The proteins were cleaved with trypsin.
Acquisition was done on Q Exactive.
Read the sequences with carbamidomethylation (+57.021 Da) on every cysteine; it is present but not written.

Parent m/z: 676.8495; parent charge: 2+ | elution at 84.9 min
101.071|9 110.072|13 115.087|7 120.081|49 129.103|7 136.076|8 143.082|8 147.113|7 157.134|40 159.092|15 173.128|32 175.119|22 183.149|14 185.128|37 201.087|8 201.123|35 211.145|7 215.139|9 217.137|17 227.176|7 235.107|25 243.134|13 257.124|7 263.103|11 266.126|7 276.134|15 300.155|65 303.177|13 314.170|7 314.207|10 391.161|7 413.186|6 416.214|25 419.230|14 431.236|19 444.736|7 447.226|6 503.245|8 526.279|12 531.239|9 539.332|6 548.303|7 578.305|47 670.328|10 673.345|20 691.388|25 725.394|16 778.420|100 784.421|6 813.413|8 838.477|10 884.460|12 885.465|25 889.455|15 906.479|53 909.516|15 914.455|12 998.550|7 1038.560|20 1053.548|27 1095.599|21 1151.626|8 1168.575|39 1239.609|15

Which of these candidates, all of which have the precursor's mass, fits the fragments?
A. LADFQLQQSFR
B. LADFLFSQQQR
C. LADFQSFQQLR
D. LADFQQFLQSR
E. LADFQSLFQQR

E fits best. The matched b and y ions number 9 for A, 10 for B, 10 for C, 9 for D and 13 for E.

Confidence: confident
Marked peaks: 101.071: Q immonium, 120.081: F immonium, 157.134: a2, 173.128: SL-CO internal, 175.119: y1, 185.128: b2, 201.123: SL internal, 235.107: DF-CO internal, 257.124: QQ internal, 263.103: DF internal, 276.134: FQ internal, 300.155: b3, 303.177: y2, 391.161: DFQ internal, 419.230: a4, 431.236: y3, 444.736: y7-H2O++, 447.226: b4, 578.305: y4, 691.388: y5, 778.420: y6, 889.455: y7-NH3, 906.479: y7, 1053.548: y8, 1168.575: y9, 1239.609: y10